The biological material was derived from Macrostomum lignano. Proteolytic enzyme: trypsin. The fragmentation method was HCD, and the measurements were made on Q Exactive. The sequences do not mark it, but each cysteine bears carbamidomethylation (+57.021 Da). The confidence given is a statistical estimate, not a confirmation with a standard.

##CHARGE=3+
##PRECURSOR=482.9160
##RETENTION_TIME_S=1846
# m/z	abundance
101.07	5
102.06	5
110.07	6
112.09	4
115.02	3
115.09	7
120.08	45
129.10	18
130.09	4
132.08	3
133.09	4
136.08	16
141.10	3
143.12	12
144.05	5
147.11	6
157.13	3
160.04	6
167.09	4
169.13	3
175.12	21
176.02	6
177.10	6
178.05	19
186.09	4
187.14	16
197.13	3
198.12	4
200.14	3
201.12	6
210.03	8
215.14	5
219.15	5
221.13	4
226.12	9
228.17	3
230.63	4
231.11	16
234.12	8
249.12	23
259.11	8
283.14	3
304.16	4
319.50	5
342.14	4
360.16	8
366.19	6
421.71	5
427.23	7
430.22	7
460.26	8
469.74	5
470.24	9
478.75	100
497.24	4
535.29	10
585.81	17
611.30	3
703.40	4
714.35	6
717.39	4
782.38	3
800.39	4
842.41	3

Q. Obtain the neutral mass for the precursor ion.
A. 1445.726 Da. Working: subtract the proton mass 1.00728 from the m/z, then multiply by 3.

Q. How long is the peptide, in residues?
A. It contains 12 residues.

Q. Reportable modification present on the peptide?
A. No, none to report.

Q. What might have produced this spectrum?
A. {"EFTLPQGVDRER": "99%"}

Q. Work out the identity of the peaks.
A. 175.12 is y1; 304.16 is y2; 460.26 is y3; 230.63 is y3++; 366.19 is y6++; 430.22 is y7++; 478.75 is y8++; 535.29 is y9++; 585.81 is y10++; 714.35 is y6-NH3; 842.41 is y7-NH3; 421.71 is y7-NH3++; 469.74 is y8-H2O++; 470.24 is y8-NH3++; 259.11 is b2-H2O; 360.16 is b3-H2O; 102.06 is a1; 249.12 is a2; 187.14 is internal TL-CO; 197.13 is internal TL-H2O; 198.12 is internal PQ-CO; 215.14 is internal TL; 226.12 is internal PQ; 283.14 is internal PQG; 497.24 is internal PQGVD; 101.07 is Q immonium; 112.09 is R-NH3 immonium; 120.08 is F immonium